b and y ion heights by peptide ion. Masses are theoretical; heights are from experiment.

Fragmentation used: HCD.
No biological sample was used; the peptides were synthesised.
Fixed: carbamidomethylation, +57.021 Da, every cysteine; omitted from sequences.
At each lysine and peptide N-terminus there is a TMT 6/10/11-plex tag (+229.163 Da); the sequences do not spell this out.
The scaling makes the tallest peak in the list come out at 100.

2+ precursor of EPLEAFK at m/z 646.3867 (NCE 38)
359.21 [100%] <b1>
376.28 [29%] <y1>
933.56 [28%] <y6>
594.38 [19%] <y3>
523.34 [17%] <y2>
698.39 [11%] <b4>
723.42 [10%] <y4>
456.27 [6%] <b2>
569.35 [6%] <b3>
769.43 [6%] <b5>
836.51 [4%] <y5>
916.50 [3%] <b6>
467.28 [2%] <y6²⁺>

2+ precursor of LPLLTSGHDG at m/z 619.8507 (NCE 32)
911.58 [100%] <b7>
582.33 [80%] <b9²⁺>
343.25 [50%] <b1>
896.45 [37%] <y9>
666.48 [36%] <b4>
328.13 [35%] <y3>
767.52 [33%] <b5>
854.55 [29%] <b6>
524.82 [27%] <b8²⁺>
553.39 [24%] <b3>
472.18 [18%] <y5>
385.15 [14%] <y4>
573.23 [14%] <y6>
686.31 [7%] <y7>
440.31 [2%] <b2>

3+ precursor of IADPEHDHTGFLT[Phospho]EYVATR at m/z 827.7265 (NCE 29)
529.32 [100%] <b3>
572.78 [21%] <b8²⁺>
504.25 [18%] <b7²⁺>
343.25 [15%] <b1>
738.38 [14%] <y6>
976.93 [14%] <y16²⁺>
725.35 [13%] <b11²⁺>
755.41 [12%] <b5>
175.12 [11%] <y1>
623.31 [11%] <b9²⁺>
781.89 [11%] <b12²⁺>
651.82 [10%] <b10²⁺>
737.84 [10%] <y12²⁺>
1007.50 [10%] <b7>
609.34 [9%] <y5>
347.20 [8%] <y3>
414.29 [6%] <b2>
446.27 [5%] <y4>
446.74 [5%] <b6²⁺>
892.47 [5%] <b6>
276.17 [3%] <y2>
863.88 [3%] <y14²⁺>
1236.57 [2%] <y10>

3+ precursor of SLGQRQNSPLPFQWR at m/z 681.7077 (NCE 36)
943.51 [100%] <y7>
655.87 [52%] <b10²⁺>
733.38 [41%] <y5>
175.12 [26%] <y1>
841.96 [25%] <b13²⁺>
777.93 [23%] <b12²⁺>
550.80 [19%] <b8²⁺>
386.24 [12%] <b5²⁺>
615.37 [12%] <b4>
935.00 [12%] <b14²⁺>
1030.55 [11%] <y8>
1144.59 [10%] <y9>
430.29 [9%] <b2>
1272.65 [8%] <y10>
487.31 [7%] <b3>
807.42 [7%] <y13²⁺>
863.96 [7%] <y14²⁺>
317.20 [6%] <b1>
367.19 [6%] <y5²⁺>
507.29 [6%] <b7²⁺>
599.33 [6%] <b9²⁺>
704.40 [6%] <b11²⁺>
846.46 [6%] <y6>
245.13 [5%] <y3²⁺>
361.20 [5%] <y2>
489.26 [4%] <y3>
636.33 [4%] <y4>
1310.74 [4%] <b10>
450.27 [3%] <b6²⁺>
771.47 [2%] <b5>
899.53 [2%] <b6>
1100.60 [2%] <b8>
714.88 [1%] <y11²⁺>

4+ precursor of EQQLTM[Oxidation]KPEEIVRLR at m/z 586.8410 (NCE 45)
615.33 [100%] <b3>
487.27 [80%] <b2>
359.21 [55%] <b1>
175.12 [51%] <y1>
506.30 [28%] <y8²⁺>
328.73 [27%] <y5²⁺>
1011.59 [27%] <y8>
728.41 [25%] <b4>
393.25 [20%] <y6²⁺>
288.20 [15%] <y2>
829.46 [14%] <b5>
929.54 [14%] <y13²⁺>
543.37 [10%] <y4>
785.50 [10%] <y6>
656.46 [8%] <y5>
914.54 [6%] <y7>
272.19 [4%] <y4²⁺>
444.30 [4%] <y3>
684.93 [4%] <y9²⁺>
456.96 [3%] <y9³⁺>
758.45 [3%] <y10²⁺>
993.57 [3%] <y14²⁺>
222.66 [1%] <y3²⁺>

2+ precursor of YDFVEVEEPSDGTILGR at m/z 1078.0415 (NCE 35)
616.38 [100%] <y6>
508.26 [76%] <b2>
883.44 [45%] <b5>
915.49 [40%] <y9>
655.33 [34%] <b3>
754.40 [25%] <b4>
1240.59 [25%] <b8>
1111.55 [22%] <b7>
982.51 [20%] <b6>
393.23 [17%] <b1>
175.12 [14%] <y1>
1272.64 [13%] <y12>
1044.53 [12%] <y10>
1173.57 [11%] <y11>
1401.69 [11%] <y13>
1647.82 [11%] <y15>
1500.75 [7%] <y14>
345.22 [6%] <y3>
1539.71 [6%] <b11>
232.14 [5%] <y2>
1762.85 [5%] <y16>
458.31 [4%] <y4>
731.40 [4%] <y7>
559.36 [2%] <y5>
818.44 [2%] <y8>
1980.96 [2%] <b16>

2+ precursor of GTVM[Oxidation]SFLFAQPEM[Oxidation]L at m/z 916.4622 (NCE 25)
505.23 [100%] <y4>
1327.69 [61%] <b10>
279.14 [20%] <y2>
1199.63 [16%] <b9>
981.53 [14%] <b7>
1128.60 [12%] <b8>
633.29 [7%] <y5>
868.44 [7%] <b6>
408.18 [2%] <y3>
487.31 [2%] <b3>
634.34 [2%] <b4>
704.33 [2%] <y6>
721.38 [2%] <b5>
851.40 [2%] <y7>
1553.79 [2%] <b12>
964.48 [1%] <y8>

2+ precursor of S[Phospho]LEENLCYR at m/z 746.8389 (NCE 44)
175.12 [100%] <y1>
338.18 [32%] <y2>
725.34 [32%] <y5>
854.38 [22%] <y6>
498.21 [20%] <y3>
611.30 [18%] <y4>
397.17 [16%] <b1>
639.30 [11%] <b3>
983.43 [10%] <y7>
1096.51 [9%] <y8>
882.38 [8%] <b5>

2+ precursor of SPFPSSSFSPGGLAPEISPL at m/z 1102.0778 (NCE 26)
229.15 [100%] <y2>
655.37 [87%] <y6>
1548.79 [87%] <b14>
1153.57 [54%] <b9>
316.19 [49%] <y3>
1477.75 [34%] <b13>
1066.54 [23%] <b8>
561.32 [22%] <b3>
726.40 [20%] <y7>
1050.58 [17%] <y11>
317.20 [7%] <b1>
832.44 [7%] <b6>
919.47 [7%] <b7>
745.41 [6%] <b5>
1364.67 [5%] <b12>
1975.00 [5%] <b18>
1137.61 [4%] <y12>
1887.97 [4%] <b17>
429.27 [3%] <y4>
1307.65 [3%] <b11>

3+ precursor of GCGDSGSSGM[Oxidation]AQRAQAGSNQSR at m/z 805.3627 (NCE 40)
619.27 [100%] <b4>
918.44 [76%] <y9>
175.12 [57%] <y1>
719.34 [52%] <y7>
648.31 [43%] <y6>
637.32 [38%] <y12²⁺>
847.40 [38%] <y8>
994.41 [33%] <b9>
763.32 [29%] <b6>
850.36 [29%] <b7>
937.39 [24%] <b8>
287.19 [19%] <b1>
504.25 [19%] <y4>
706.30 [19%] <b5>
447.22 [14%] <b2>
591.28 [14%] <y5>
262.15 [10%] <y2>
390.21 [10%] <y3>
601.80 [10%] <y11²⁺>
537.77 [5%] <y10²⁺>
898.41 [5%] <y18²⁺>
1120.48 [5%] <b21²⁺>
1141.45 [5%] <b10>

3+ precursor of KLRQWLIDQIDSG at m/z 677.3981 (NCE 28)
820.51 [100%] <b9²⁺>
756.48 [58%] <b8²⁺>
934.56 [44%] <b11²⁺>
877.05 [38%] <b10²⁺>
163.07 [31%] <y2>
698.96 [31%] <b7²⁺>
642.42 [18%] <b6²⁺>
278.10 [16%] <y3>
585.88 [7%] <b5²⁺>
391.18 [4%] <y4>
519.24 [4%] <y5>